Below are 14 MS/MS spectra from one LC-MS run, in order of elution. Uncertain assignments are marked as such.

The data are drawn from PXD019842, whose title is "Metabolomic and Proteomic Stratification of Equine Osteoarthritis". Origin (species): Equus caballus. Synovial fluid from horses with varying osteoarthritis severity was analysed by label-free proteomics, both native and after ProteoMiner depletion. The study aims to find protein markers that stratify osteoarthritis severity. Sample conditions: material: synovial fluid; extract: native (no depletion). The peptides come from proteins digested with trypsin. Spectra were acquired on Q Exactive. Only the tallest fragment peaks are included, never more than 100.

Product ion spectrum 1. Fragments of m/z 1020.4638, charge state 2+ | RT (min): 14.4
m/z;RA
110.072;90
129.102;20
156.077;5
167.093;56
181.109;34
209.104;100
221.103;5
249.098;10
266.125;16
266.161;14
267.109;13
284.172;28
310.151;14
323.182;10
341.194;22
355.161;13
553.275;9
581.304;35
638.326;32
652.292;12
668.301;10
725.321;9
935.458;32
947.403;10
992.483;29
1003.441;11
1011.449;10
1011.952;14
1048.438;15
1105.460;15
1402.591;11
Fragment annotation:
341.19 y2
638.33 y5
992.48 y8
209.10 b2
310.15 b3
553.28 b5
668.30 b6
1048.44 b9
1402.59 b12
947.40 b16++
129.10 y1-H2O
323.18 y2-H2O
181.11 a2
1011.45 precursor-H2O++
1011.95 precursor-NH3++
249.10 int(EH-H2O)
267.11 int(EH)
355.16 int(PQE)
652.29 int(PQEPAE)
110.07 imm. H
Candidate peptides:
- HATKDDNEHPQEPAEH(+57.02)K, less likely
- HATKDDNEH(+57.02)PQEPAEHK, less likely
- HATKDDNEHPQEPAE(+57.02)HK, less likely

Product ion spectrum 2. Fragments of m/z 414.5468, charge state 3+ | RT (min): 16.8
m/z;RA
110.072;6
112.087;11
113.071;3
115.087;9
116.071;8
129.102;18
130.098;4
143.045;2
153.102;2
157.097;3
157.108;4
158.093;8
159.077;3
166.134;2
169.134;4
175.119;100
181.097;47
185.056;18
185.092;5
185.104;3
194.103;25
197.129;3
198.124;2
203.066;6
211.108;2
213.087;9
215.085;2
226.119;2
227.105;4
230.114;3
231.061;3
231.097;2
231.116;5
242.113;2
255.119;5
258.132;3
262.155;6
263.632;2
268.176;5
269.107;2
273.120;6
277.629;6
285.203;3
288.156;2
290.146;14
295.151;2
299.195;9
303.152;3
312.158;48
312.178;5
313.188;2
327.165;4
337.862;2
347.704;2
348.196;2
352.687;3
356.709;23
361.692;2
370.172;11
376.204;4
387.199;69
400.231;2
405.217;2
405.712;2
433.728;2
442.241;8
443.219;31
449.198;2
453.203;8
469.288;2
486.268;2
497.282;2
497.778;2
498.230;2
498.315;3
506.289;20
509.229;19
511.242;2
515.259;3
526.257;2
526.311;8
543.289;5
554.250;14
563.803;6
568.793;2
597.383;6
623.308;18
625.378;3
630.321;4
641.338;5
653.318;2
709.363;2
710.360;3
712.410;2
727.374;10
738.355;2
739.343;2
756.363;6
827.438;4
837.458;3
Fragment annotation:
175.12 y1
290.15 y2
387.20 y3
194.10 y3++
486.27 y4
543.29 y5
630.32 y6
727.37 y7
442.24 y8++
506.29 y9++
337.86 y9+++
563.80 y10++
376.20 y10+++
231.06 b2
515.26 b4
258.13 b4++
756.36 b7
157.11 y1-H2O
158.09 y1-NH3
273.12 y2-NH3
370.17 y3-NH3
526.26 y5-NH3
263.63 y5-NH3++
709.36 y7-H2O
433.73 y8-NH3++
497.28 y9-H2O++
497.78 y9-NH3++
498.23 b4-NH3
738.36 b7-H2O
739.34 b7-NH3
203.07 a2
129.10 int(GV-CO)
157.10 int(GV)
169.13 int(VP-CO)
185.09 int(PS)
197.13 int(VP)
213.09 int(PD)
242.11 int(PSG)
285.20 int(KR)
312.16 int(VPD)
400.23 int(N(+0.98)KR)
469.29 int(KRPS)
112.09 imm. R-NH3
Candidate peptides:
- DN(+0.98)KRPSGVPDR, almost certain
Formula: C50H84N18O19; Mass error: +2.1 ppm; Protein's organism: Equus caballus

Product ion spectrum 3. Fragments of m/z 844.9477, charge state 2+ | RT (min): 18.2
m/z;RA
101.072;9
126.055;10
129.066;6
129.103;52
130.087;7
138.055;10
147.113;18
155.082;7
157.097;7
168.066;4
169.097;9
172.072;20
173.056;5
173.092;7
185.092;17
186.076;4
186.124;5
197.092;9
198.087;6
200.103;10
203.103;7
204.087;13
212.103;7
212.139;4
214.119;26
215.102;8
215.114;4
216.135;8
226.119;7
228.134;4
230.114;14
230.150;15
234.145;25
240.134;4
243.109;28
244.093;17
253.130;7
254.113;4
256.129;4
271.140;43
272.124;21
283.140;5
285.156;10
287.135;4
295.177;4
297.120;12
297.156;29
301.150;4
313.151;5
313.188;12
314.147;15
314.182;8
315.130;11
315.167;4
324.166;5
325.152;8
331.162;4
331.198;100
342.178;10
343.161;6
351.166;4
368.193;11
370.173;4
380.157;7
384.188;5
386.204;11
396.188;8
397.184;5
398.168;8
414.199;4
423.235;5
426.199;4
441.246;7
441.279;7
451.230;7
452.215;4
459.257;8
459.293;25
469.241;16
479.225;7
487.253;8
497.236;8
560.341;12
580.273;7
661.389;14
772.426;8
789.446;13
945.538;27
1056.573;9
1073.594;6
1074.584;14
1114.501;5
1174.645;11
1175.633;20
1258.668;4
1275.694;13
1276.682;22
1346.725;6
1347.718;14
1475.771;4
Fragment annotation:
147.11 y1
234.15 y2
331.20 y3
459.29 y4
560.34 y5
661.39 y6
789.45 y7
945.54 y9
1074.58 y10
1175.63 y11
1276.68 y12
1347.72 y13
1475.77 y15
214.12 b2
271.14 b3
342.18 b4
129.10 y1-H2O
130.09 y1-NH3
216.14 y2-H2O
313.19 y3-H2O
441.28 y4-H2O
772.43 y7-NH3
1056.57 y10-H2O
1258.67 y12-H2O
197.09 b2-NH3
253.13 b3-H2O
254.11 b3-NH3
324.17 b4-H2O
325.15 b4-NH3
396.19 b5-NH3
497.24 b6-NH3
186.12 a2
314.18 a4
129.07 int(GA)
155.08 int(AT-H2O)
157.10 int(GV)
172.07 int(NG)
173.09 int(AT)
185.09 int(PS)
200.10 int(GAA)
203.10 int(TT)
212.10 int(QT-H2O)
212.14 int(TK-H2O)
228.13 int(VQ)
230.11 int(QT)
230.15 int(TK)
243.11 int(NGA)
285.16 int(GVQ)
301.15 int(GAAT)
313.15 int(QTT-H2O)
314.15 int(NGAA)
331.16 int(QTT)
386.20 int(GVQT)
414.20 int(Q(+0.98)GVQ)
459.26 int(QTTK)
101.07 imm. Q
Candidate peptides:
- VNGAATTQ(+0.98)GVQTTKPSK, about even
- VN(+0.98)GAATTQGVQTTKPSK, less likely

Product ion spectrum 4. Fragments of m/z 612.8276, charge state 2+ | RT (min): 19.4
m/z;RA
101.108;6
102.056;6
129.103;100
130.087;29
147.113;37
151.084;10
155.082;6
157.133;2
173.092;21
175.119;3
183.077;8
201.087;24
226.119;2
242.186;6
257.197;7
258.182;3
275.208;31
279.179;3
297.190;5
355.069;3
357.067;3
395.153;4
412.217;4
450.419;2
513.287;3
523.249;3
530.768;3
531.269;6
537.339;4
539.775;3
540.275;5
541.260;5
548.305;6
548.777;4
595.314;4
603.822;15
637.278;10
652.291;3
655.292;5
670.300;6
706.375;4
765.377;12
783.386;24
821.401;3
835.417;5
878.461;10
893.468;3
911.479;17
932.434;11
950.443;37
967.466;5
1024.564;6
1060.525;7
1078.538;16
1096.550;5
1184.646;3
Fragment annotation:
147.11 y1
275.21 y2
412.22 y3
541.26 y4
670.30 y5
783.39 y6
911.48 y7
1024.56 y8
548.31 y9++
201.09 b2
950.44 b8
1078.54 b9
539.78 b9++
129.10 y1-H2O
130.09 y1-NH3
257.20 y2-H2O
258.18 y2-NH3
523.25 y4-H2O
652.29 y5-H2O
765.38 y6-H2O
893.47 y7-H2O
183.08 b2-H2O
537.34 b5-H2O
932.43 b8-H2O
1060.53 b9-H2O
530.77 b9-H2O++
102.06 a1
173.09 a2
603.82 precursor-H2O++
242.19 int(LK)
395.15 int(ED(+21.98)K)
101.11 imm. K
Candidate peptides:
- EALKLEEDKK + a sodium ion in place of a proton (+21.982 Da) (site open), highly likely
Protein's organism: Equus caballus

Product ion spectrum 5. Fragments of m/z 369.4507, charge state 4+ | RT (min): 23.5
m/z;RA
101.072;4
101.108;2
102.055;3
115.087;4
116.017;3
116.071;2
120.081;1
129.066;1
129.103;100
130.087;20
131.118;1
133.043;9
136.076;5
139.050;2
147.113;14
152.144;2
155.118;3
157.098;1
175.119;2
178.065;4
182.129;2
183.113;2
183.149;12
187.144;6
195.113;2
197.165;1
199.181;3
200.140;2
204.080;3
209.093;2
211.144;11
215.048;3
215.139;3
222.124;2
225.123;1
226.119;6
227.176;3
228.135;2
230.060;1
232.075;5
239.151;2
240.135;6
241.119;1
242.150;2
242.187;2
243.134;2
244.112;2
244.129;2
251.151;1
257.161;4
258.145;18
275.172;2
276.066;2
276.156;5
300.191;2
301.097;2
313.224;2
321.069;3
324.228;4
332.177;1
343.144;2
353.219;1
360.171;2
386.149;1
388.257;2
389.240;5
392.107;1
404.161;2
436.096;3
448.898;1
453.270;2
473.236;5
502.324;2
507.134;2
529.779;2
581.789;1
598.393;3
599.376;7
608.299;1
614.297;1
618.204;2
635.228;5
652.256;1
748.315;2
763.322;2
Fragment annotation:
147.11 y1
276.16 y2
389.24 y3
502.32 y4
599.38 y5
300.19 y5++
581.79 y9++
242.19 b2
313.22 b3
748.32 b6
129.10 y1-H2O
130.09 y1-NH3
258.15 y2-H2O
608.30 y10-H2O++
101.11 imm. K
133.04 imm. C(cam)
Candidate peptides:
- LKAC(+57.02)C(+57.02)DKPLLQ(+0.98)K, highly likely
Formula: C63H111N17O19S2; Mass error: +3.6 ppm; Protein's organism: Equus caballus

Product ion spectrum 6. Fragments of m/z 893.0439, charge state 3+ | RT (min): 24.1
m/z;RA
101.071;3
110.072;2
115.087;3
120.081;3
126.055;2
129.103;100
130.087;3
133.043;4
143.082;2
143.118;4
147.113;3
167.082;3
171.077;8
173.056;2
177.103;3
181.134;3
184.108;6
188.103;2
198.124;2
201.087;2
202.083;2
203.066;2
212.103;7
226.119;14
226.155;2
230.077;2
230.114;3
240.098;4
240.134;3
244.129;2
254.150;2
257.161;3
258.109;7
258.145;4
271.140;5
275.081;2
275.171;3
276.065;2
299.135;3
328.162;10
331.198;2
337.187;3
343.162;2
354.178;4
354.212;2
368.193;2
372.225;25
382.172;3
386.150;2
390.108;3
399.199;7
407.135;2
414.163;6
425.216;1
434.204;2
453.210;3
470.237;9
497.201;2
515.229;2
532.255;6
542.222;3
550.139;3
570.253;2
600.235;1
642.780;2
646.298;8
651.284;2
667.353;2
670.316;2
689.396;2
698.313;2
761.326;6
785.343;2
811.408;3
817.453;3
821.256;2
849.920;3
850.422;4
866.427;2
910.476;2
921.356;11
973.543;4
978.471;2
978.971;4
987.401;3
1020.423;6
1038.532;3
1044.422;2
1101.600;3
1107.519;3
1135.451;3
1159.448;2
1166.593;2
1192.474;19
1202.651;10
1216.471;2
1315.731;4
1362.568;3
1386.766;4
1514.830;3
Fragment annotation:
147.11 y1
275.17 y2
372.23 y3
532.26 y4
646.30 y5
761.33 y6
921.36 y7
1020.42 y8
1135.45 y9
1192.47 y10
1362.57 y12
254.15 b2
368.19 b3
570.25 b5
698.31 b6
130.09 y1-NH3
257.16 y2-H2O
258.15 y2-NH3
354.21 y3-H2O
515.23 y4-NH3
129.10 a1
226.16 a2
670.32 a6
173.06 int(DG)
184.11 int(PN-CO)
198.12 int(PQ-CO)
202.08 int(NS)
203.07 int(SD)
212.10 int(PN)
226.12 int(PQ)
230.08 int(DN)
244.13 int(KD)
275.08 int(NC(+57.02))
276.07 int(C(+57.02)D)
299.14 int(PNS)
343.16 int(GDGI)
386.15 int(C(+57.02)PQ)
390.11 int(C(+57.02)DN)
414.16 int(PNSD)
542.22 int(PNSDQ)
550.14 int(C(+57.02)DNC(+57.02))
101.07 imm. Q
133.04 imm. C(cam)
Candidate peptides:
- (+57.02)-VPNSDQKDSDGDGIGDVC(+57.02)DNC(+57.02)PQK, more likely than not

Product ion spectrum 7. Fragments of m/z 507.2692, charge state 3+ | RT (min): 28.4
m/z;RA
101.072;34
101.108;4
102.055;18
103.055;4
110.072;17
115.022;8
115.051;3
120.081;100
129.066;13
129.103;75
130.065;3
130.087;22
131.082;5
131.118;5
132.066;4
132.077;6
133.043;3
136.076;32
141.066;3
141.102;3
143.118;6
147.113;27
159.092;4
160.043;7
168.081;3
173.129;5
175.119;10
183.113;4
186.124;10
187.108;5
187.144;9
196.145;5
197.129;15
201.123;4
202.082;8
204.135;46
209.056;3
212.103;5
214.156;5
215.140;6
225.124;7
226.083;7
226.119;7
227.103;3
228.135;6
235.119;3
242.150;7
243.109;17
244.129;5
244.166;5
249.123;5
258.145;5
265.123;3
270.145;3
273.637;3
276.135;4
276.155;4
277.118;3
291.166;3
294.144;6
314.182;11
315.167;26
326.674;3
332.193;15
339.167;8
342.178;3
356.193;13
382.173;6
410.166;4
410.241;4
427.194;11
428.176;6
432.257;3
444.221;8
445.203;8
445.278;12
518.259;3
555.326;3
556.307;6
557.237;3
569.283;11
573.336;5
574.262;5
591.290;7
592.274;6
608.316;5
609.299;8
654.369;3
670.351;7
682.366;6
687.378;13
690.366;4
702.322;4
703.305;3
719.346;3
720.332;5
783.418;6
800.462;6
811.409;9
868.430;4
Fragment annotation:
147.11 y1
204.14 y2
332.19 y3
445.28 y4
573.34 y5
687.38 y6
800.46 y7
445.20 b4
592.27 b5
720.33 b6
129.10 y1-H2O
130.09 y1-NH3
186.12 y2-H2O
187.11 y2-NH3
314.18 y3-H2O
315.17 y3-NH3
556.31 y5-NH3
670.35 y6-NH3
226.12 b2-NH3
427.19 b4-H2O
428.18 b4-NH3
574.26 b5-H2O
702.32 b6-H2O
703.31 b6-NH3
356.19 int(QLN)
101.07 imm. Q
101.11 imm. K
120.08 imm. F
Candidate peptides:
- (+43.01)-KASDFQLNQLQGK, more likely than not

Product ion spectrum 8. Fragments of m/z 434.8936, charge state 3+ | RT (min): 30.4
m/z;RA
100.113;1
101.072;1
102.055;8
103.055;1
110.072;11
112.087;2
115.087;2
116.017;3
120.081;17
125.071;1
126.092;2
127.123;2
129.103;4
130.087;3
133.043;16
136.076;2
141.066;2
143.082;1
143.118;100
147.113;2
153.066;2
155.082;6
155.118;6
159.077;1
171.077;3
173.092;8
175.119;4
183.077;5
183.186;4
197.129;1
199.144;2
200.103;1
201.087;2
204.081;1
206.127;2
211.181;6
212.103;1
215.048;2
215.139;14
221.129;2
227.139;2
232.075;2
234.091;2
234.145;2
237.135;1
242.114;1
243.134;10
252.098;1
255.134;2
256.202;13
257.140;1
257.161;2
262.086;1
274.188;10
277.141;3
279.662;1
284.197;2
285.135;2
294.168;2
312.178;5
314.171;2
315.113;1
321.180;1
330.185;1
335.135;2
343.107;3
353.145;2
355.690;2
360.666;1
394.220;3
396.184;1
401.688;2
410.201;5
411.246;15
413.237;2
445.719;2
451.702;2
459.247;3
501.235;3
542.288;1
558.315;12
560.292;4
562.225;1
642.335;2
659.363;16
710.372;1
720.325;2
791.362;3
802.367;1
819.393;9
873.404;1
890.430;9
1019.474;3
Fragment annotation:
274.19 y2
411.25 y3
206.13 y3++
558.32 y4
279.66 y4++
659.36 y5
330.19 y5++
819.39 y6
410.20 y6++
890.43 y7
445.72 y7++
1019.47 y8
284.20 b2
413.24 b3
257.16 y2-NH3
394.22 y3-NH3
642.34 y5-NH3
321.18 y5-H2O++
802.37 y6-NH3
401.69 y6-NH3++
873.40 y7-NH3
501.24 y8-H2O++
143.12 a1
256.20 a2
173.09 int(EA-CO)
183.08 int(EA-H2O)
201.09 int(EA)
204.08 int(AC(+57.02)-CO)
215.14 int(LE-CO)
232.08 int(AC(+57.02))
234.09 int(C(+57.02)T-CO)
243.13 int(LE)
257.14 int(FH-CO)
262.09 int(C(+57.02)T)
285.14 int(FH)
294.17 int(HR)
314.17 int(LEA)
542.29 int(TFHR)
102.06 imm. E
110.07 imm. H
112.09 imm. R-NH3
120.08 imm. F
133.04 imm. C(cam)
Candidate peptides:
- (+57.02)-LLEAC(+57.02)TFHRV, more likely than not

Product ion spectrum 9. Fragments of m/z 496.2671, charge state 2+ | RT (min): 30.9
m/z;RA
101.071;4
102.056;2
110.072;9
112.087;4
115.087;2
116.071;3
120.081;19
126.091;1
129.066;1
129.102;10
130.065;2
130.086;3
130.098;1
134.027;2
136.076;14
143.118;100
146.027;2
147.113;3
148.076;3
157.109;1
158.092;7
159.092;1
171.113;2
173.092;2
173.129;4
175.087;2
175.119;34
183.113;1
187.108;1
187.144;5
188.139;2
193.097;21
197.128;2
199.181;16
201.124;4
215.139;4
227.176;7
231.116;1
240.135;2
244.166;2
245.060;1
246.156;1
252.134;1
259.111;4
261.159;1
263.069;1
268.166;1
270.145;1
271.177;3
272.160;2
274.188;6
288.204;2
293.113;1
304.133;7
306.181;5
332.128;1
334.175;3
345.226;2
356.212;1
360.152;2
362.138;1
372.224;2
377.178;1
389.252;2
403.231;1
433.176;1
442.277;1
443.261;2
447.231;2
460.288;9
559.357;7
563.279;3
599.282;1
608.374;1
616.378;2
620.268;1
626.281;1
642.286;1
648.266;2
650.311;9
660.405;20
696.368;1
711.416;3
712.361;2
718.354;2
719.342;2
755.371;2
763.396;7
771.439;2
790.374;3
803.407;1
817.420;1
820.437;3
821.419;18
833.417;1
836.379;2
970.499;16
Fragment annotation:
175.12 y1
274.19 y2
821.42 y5
171.11 b2
817.42 b6
157.11 y1-H2O
158.09 y1-NH3
143.12 a2
112.09 imm. R-NH3
Candidate peptides:
- AVC(+57.02)K(+162.05)PVR, more likely than not

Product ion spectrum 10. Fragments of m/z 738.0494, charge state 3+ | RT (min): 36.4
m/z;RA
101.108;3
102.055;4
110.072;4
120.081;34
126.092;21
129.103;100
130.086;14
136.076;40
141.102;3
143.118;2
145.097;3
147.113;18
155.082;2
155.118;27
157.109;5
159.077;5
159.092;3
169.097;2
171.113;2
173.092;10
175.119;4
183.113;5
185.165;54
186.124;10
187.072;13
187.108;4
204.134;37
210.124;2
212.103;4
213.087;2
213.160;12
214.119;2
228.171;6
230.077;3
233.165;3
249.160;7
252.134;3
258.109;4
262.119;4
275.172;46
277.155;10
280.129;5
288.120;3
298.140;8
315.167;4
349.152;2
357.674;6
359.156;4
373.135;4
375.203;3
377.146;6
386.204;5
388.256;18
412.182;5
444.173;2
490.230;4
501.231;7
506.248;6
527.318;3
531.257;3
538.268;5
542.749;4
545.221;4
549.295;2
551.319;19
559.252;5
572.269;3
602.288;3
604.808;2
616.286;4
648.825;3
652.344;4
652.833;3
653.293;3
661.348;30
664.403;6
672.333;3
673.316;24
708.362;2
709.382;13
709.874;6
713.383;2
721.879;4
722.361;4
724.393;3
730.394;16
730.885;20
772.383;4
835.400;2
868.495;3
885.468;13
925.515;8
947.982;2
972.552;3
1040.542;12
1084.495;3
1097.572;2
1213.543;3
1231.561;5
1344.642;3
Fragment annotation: no ion series assigned
Candidate peptides: unassigned

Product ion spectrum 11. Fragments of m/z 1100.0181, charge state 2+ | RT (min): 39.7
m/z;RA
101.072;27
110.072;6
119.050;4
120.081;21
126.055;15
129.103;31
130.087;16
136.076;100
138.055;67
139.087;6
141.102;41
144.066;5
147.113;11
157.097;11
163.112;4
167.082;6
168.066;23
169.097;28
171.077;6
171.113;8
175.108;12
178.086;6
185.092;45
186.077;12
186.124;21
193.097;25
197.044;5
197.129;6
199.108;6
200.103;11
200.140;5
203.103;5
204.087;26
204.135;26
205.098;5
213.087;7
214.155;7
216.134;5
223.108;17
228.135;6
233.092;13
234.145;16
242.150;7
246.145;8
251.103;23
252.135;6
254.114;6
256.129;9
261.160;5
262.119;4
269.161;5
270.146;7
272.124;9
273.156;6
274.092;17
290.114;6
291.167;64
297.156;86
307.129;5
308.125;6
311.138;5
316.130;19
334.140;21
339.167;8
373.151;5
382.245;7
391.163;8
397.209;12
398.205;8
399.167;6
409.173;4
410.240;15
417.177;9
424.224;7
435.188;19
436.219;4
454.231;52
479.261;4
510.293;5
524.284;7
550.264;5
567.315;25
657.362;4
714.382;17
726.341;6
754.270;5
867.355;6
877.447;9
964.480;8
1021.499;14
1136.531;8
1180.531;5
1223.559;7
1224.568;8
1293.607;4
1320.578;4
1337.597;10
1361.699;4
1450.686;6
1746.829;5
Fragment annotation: no ion series assigned
Candidate peptides: no peptide assigned

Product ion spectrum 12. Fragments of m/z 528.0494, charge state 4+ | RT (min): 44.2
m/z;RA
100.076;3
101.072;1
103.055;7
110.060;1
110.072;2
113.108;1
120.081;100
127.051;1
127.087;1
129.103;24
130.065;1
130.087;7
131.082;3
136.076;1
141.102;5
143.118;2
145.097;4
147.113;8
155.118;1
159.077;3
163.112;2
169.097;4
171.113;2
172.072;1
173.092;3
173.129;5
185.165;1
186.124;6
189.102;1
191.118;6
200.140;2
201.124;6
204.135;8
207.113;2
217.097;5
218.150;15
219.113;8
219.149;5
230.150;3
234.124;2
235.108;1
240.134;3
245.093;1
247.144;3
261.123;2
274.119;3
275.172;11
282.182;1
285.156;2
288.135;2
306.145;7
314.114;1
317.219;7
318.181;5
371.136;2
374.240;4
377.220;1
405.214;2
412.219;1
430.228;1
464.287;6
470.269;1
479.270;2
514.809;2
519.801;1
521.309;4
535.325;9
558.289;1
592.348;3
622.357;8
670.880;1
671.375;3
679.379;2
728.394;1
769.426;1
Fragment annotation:
147.11 y1
218.15 y2
317.22 y3
464.29 y4
535.33 y5
622.36 y6
769.43 y7
173.09 b2
430.23 b4
558.29 b5
671.38 b6
479.27 b8++
670.88 b12++
129.10 y1-H2O
130.09 y1-NH3
200.14 y2-H2O
201.12 y2-NH3
412.22 b4-H2O
470.27 b8-H2O++
519.80 b9-H2O++
145.10 a2
131.08 int(SA-CO)
143.12 int(LG-CO)
159.08 int(SA)
171.11 int(LG)
172.07 int(GN)
191.12 int(AF-CO)
207.11 int(FS-CO)
217.10 int(FS-H2O)
219.11 int(AF)
219.15 int(FV-CO)
230.15 int(TK)
235.11 int(FS)
247.14 int(FV)
285.16 int(LGN)
288.14 int(FSA-H2O)
306.15 int(FSA)
318.18 int(AFV)
405.21 int(SAFV)
101.07 imm. Q
120.08 imm. F
Candidate peptides:
- ATKEQLK(+57.02)TVLGNFSAFVAK, more likely than not

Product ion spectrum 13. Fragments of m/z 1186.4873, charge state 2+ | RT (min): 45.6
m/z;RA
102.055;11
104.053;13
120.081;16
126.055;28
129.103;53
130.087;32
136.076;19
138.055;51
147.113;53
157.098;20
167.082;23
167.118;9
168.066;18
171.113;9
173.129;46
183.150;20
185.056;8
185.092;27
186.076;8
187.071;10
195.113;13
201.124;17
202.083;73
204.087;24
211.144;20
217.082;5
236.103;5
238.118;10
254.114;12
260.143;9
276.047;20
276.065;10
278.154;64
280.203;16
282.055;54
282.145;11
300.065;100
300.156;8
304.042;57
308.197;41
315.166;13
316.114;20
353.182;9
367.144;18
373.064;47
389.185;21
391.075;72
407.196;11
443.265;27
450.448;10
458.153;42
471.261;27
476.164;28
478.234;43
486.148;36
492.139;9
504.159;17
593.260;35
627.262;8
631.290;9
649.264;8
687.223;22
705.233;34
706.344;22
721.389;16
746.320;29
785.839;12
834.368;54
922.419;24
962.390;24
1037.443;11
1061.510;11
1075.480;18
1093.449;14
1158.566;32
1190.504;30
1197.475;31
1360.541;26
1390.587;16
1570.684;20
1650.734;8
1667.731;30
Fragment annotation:
147.11 y1
278.15 y2
407.20 y3
478.23 y4
593.26 y5
706.34 y6
922.42 y8
1037.44 y9
1197.48 y10
1360.54 y11
1570.68 y13
785.84 y13++
1667.73 y14
834.37 y14++
304.04 b2
391.08 b3
504.16 b4
705.23 b6
129.10 y1-H2O
130.09 y1-NH3
260.14 y2-H2O
389.19 y3-H2O
373.06 b3-H2O
486.15 b4-H2O
687.22 b6-H2O
276.05 a2
476.16 a4
157.10 int(SP-CO)
167.08 int(SP-H2O)
167.12 int(PP-CO)
173.13 int(SI-CO)
183.15 int(PL-CO)
185.09 int(SP)
187.07 int(DA)
195.11 int(PP)
201.12 int(SI)
202.08 int(NS)
211.14 int(PL)
217.08 int(SE)
276.07 int(C(+57.02)D)
282.15 int(SPP)
300.16 int(IDA)
308.20 int(PPL)
315.17 int(SIN)
316.11 int(DAE)
471.26 int(PPLY)
492.14 int(C(+57.02)DSE)
631.29 int(PPLYC(+57.02))
649.26 int(PLYC(+57.02)D)
746.32 int(PPLYC(+57.02)D)
102.06 imm. E
104.05 imm. M
136.08 imm. Y
Candidate peptides:
- C(+39.99)C(+57.02)SINSPPLYC(+57.02)DSEIDAEMK, highly likely
Mass error: +5.2 ppm; Protein's organism: Equus caballus

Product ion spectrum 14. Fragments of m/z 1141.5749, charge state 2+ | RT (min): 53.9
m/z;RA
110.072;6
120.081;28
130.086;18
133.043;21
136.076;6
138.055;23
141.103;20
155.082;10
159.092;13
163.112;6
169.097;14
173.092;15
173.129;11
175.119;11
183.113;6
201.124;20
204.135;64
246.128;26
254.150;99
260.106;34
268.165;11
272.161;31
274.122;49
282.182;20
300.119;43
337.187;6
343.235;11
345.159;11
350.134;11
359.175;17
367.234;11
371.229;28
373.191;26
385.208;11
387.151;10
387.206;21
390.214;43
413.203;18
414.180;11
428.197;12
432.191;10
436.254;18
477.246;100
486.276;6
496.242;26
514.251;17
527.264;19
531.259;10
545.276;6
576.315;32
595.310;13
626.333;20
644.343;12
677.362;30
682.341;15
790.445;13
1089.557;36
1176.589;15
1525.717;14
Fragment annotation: no ion series assigned
Candidate peptides: no reliable match